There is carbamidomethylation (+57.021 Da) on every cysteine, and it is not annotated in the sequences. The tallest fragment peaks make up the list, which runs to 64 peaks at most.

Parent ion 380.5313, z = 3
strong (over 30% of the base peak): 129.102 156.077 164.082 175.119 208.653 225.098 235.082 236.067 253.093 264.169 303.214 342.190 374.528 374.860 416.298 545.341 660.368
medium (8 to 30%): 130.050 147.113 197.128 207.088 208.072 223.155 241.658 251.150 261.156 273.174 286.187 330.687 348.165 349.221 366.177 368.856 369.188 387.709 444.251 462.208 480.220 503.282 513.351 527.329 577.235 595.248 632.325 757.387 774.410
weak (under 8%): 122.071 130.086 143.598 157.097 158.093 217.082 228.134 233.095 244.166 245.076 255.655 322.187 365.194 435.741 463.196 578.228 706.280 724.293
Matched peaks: y(1) = 175.12, y(2) = 303.21, y(3) = 416.30, y(3)^2+ = 208.65, y(4) = 545.34, y(4)^2+ = 273.17, y(5) = 660.37, y(5)^2+ = 330.69, y(6) = 774.41, y(6)^2+ = 387.71, y(7)^2+ = 444.25, y(8)^3+ = 342.19, b(2) = 253.09, b(3) = 366.18, b(4) = 480.22, b(5) = 595.25, b(6) = 724.29, y(1)-NH3 = 158.09, y(2)-NH3 = 286.19, y(2)-NH3^2+ = 143.60, y(4)-H2O = 527.33, y(4)-H2O^2+ = 264.17, y(6)-NH3 = 757.39, y(7)-NH3^2+ = 435.74, b(2)-H2O = 235.08, b(2)-NH3 = 236.07, b(3)-H2O = 348.17, b(4)-H2O = 462.21, b(4)-NH3 = 463.20, b(5)-H2O = 577.24, b(6)-H2O = 706.28, a(2) = 225.10, p-H2O^3+ = 374.53, p-NH3^3+ = 374.86, N[+0.9840]E-CO internal = 217.08, HI-CO internal = 223.16, IN internal = 228.13, N[+0.9840]E internal = 245.08, HI internal = 251.15, HIN internal = 365.19
Candidates:
#1 N[+0.9840]HINN[+0.9840]ELKR: secure
Modifications: deamidation on N1 and deamidation on N5; Molecular formula: C47H78N16O17; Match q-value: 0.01; Protein: DNA repair protein RAD50 (RAD50, Q92878); Protein positions: 609-617; Species: Homo sapiens; Neutral mass: 1138.572 Da

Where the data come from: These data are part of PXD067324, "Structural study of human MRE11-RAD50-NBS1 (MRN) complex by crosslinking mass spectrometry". The origin of the sample is Homo sapiens. Digest: trypsin. The data come from Orbitrap Exploris 480. Charge deconvolution was applied to those fragments whose charge was readable.